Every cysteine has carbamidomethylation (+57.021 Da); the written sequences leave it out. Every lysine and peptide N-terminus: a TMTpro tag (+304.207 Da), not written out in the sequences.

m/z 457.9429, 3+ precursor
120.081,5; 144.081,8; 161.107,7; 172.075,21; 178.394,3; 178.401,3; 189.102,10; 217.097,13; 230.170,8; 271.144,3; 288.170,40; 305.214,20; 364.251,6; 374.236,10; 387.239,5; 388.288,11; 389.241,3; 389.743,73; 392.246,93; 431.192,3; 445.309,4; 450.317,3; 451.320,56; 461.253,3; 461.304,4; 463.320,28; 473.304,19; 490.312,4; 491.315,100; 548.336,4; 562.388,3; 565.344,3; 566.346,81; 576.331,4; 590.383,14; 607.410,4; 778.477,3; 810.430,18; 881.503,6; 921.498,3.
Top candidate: SVVS[Dehydrated]FDK (prob. 0.90)
Formula: C51[13C]14H104N10[15N]4O17
Precursor error: +1.0 ppm
Share of listed intensity explained: 66%
Protein's organism: Homo sapiens
Residues the ladder does not order: S4-F5
Fragment ions:
| m/z | ion |
|---|---|
| 120.081 | immonium F |
| 189.102 | internal S[Dehydrated]F-CO |
| 217.097 | internal S[Dehydrated]F |
| 305.214 | intact tag |
| 364.251 | a1 |
| 392.246 | b1 |
| 431.192 | internal VS[Dehydrated]FD |
| 451.320 | y1 |
| 463.320 | a2 |
| 473.304 | b2-H2O |
| 491.315 | b2 |
| 548.336 | y2-H2O |
| 562.388 | a3 |
| 566.346 | y2 |
| 590.383 | b3 |
| 881.503 | y5 |
| 921.498 | b6 |

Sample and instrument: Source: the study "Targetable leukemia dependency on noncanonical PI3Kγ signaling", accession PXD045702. Sample organism: Homo sapiens. The sample: extract: phosphopeptide enrichment (Fe-NTA). Digestion was done with trypsin. Note that the data were acquired on Orbitrap Fusion Lumos with HCD fragmentation.